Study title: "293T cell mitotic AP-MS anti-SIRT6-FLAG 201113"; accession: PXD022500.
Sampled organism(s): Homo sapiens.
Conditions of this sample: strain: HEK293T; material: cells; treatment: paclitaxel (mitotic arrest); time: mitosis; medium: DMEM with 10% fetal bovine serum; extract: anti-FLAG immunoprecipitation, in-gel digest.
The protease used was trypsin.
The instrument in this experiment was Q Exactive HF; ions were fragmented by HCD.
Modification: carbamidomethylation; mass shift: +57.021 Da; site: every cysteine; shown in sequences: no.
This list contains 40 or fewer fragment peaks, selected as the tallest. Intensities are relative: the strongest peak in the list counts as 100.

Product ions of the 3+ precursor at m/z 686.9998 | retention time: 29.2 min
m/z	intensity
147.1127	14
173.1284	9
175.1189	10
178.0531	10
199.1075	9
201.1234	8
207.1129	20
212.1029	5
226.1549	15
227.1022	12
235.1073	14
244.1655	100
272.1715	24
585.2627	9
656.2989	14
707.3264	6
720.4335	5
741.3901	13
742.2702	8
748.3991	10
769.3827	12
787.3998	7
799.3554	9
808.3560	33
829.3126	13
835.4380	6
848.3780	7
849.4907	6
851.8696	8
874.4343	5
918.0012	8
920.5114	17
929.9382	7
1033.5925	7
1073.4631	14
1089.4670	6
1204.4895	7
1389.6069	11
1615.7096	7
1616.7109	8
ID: LSPEGKDFLSHCLESDPK, probability 0.90
Elemental formula: C89H139N23O31S
Theoretical neutral mass: 2057.9728 Da
Error: +2.3 ppm
Matched intensity: 32%
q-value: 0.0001
Protein match: Mitogen-activated protein kinase kinase kinase 4 (MAP3K4, Q9Y6R4)
Residues: 1570-1587
Order not shown by the fragments: L1-S2, P3-F8, L9-H11, C12-D16
What each peak is:
* 147.1127 = y1
* 244.1655 = y2
* 848.3780 = y7
* 929.9382 = y16^2
* 201.1234 = b2
* 874.4343 = b8
* 226.1549 = y2-H2O
* 173.1284 = a2